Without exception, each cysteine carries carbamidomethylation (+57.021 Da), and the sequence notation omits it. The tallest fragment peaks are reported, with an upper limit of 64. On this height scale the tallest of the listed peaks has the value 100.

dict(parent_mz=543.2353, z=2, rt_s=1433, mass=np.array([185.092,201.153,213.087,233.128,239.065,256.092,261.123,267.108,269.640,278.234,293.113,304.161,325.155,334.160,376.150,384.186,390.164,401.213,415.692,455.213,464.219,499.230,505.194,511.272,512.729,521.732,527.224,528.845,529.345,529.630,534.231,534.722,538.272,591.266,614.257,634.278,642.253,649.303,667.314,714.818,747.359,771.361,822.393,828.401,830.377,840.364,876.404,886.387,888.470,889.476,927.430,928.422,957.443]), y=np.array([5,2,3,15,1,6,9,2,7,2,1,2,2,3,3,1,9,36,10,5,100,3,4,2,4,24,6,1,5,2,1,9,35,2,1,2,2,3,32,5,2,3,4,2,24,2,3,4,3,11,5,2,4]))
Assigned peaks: 304.161 y2, 401.213 y3, 538.272 y4, 269.640 y4^2+, 667.314 y5, 334.160 y5^2+, 830.377 y6, 415.692 y6^2+, 927.430 y7, 464.219 y7^2+, 256.092 b2, 384.186 y3-17, 649.303 y5-18, 325.155 y5-18^2+, 455.213 y7-18^2+, 534.231 prec-18^2+, 534.722 prec-17^2+, 233.128 int. PY-28, 261.123 int. PY, 267.108 int. EH, 293.113 int. YE, 390.164 int. PYE, 527.224 int. PYEH
Putative peptide: (carb)-DPYEHPER, 99%
Molecular formula: C46H64N14O17; Protein's organism: Homo sapiens

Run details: In terms of species, the sample is from Homo sapiens. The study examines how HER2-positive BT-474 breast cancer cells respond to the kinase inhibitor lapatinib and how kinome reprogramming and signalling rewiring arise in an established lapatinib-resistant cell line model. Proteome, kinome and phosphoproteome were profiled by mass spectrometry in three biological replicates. The sample: strain: BT-474; material: cultured breast cancer cells; extract: full proteome, hydrophilic strong anion exchange fractionation; fraction: 19. The protease here was trypsin. Fragment ions were generated by HCD.